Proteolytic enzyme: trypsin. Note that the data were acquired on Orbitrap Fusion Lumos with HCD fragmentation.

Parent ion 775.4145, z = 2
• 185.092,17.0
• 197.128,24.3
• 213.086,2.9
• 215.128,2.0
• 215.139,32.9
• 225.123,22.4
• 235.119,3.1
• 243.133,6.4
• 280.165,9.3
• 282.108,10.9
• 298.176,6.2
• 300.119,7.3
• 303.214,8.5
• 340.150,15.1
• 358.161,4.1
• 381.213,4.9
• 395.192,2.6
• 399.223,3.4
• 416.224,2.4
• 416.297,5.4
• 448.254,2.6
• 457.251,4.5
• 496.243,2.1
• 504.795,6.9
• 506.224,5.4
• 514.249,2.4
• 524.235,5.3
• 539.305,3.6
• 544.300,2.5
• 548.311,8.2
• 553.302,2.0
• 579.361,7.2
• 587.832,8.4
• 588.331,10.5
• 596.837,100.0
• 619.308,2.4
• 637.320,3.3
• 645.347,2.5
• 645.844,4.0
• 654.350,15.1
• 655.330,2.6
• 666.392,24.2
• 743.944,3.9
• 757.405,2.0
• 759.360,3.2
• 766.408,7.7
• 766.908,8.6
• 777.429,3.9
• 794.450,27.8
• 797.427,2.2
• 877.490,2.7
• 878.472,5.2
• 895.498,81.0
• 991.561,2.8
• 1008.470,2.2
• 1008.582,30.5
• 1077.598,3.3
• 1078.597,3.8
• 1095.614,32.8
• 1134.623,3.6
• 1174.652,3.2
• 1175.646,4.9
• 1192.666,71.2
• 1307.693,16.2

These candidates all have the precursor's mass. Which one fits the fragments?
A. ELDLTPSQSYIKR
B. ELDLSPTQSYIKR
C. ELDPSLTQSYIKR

The answer is C, ELDPSLTQSYIKR.

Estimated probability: 0.99
Labelled peaks:
185.092: int(PS)
213.086: int(DP)
215.139: a_2
225.123: b_2-H2O
243.133: b_2
280.165: int(PSL-H2O)
282.108: int(DPS-H2O)
298.176: int(PSL)
300.119: int(DPS)
303.214: y_2
340.150: b_3-H2O
358.161: b_3
399.223: int(PSLT)
416.297: y_3
448.254: y_7++
504.795: y_8++
524.235: b_5-H2O
539.305: y_9-H2O++
548.311: y_9++
579.361: y_4
587.832: y_10-H2O++
588.331: y_10-H2O++ isotope
596.837: y_10++
637.320: b_6-H2O
645.347: y_11-H2O++
654.350: y_11++
655.330: b_6
666.392: y_5
766.408: precursor-H2O++
766.908: precursor-NH3++
777.429: y_6-NH3
794.450: y_6
877.490: y_7-H2O
878.472: y_7-NH3
895.498: y_7
991.561: y_8-NH3
1008.582: y_8
1077.598: y_9-H2O
1078.597: y_9-NH3
1095.614: y_9
1174.652: y_10-H2O
1175.646: y_10-NH3
1192.666: y_10
1307.693: y_11